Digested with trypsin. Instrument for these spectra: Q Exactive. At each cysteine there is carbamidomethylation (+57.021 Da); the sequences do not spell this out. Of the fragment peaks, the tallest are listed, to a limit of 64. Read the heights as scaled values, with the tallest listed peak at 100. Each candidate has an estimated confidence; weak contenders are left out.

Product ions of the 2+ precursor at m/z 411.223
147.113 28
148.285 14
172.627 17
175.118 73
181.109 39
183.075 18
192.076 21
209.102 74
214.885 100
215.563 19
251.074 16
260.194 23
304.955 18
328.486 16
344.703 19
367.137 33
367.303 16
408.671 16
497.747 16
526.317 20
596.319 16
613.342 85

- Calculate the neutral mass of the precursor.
  Mass (neutral) 820.431 Da, computed as (m/z − 1.00728) × 2.

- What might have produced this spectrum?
  #1 AHSTHLR (confidence 0.95)

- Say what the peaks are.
  175.118 y1
181.109 a2
209.102 b2
526.317 y4
596.319 y5-17
613.342 y5